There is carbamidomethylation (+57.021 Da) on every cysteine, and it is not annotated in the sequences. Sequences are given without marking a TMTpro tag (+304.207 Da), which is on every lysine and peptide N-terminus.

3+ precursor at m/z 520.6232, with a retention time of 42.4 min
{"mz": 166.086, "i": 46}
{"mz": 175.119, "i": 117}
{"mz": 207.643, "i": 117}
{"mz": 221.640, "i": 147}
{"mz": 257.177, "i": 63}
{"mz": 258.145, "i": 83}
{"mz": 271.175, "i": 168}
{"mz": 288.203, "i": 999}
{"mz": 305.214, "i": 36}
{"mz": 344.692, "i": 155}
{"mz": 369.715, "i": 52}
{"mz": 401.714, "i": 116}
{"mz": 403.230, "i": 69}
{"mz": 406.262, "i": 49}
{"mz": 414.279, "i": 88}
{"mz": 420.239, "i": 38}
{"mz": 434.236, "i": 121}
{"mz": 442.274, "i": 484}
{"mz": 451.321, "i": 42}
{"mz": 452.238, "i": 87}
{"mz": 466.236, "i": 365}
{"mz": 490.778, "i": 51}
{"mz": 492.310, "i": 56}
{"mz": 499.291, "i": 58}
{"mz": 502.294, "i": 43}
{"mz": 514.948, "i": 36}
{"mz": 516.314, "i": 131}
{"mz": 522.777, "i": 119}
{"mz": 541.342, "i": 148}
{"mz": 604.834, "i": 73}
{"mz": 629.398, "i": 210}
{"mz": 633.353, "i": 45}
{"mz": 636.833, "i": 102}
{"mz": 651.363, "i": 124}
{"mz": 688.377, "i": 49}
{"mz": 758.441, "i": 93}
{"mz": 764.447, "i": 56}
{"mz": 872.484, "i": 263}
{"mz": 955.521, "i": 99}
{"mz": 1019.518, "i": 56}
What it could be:
#1 HVM[Oxidation]NELIDLR (near certain)
PTMs: oxidation on M3
Formula: C61[13C]7H115N17[15N]2O20S
Calculated mass: 1558.8462 Da
Share of listed intensity explained: 78%
Backbone bonds with an ion: 9 of 9
From protein: Dedicator of cytokinesis protein 3 (Dock3, Q8CIQ7)
Precursor neutral mass: 1558.848 Da
Order not fixed by the main ion series: none
Labelled peaks:
175.119 y1
288.203 y2
403.230 y3
516.314 y4
629.398 y5
758.441 y6
872.484 y7
1019.518 y8
442.274 b1
221.640 b1²⁺
541.342 b2
271.175 b2²⁺
688.377 b3
344.692 b3²⁺
401.714 b4²⁺
466.236 b5²⁺
522.777 b6²⁺
636.833 b8²⁺
499.291 y4-NH3
955.521 y8-CH4SO
414.279 a1
514.948 p-NH3³⁺
305.214 whole tag

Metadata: Organism of origin: Mus musculus. Sample details: extract: streptavidin-enriched biotinylated proteins; fraction: fraction 6. Proteins were proteolysed with trypsin. Fragmentation used: HCD.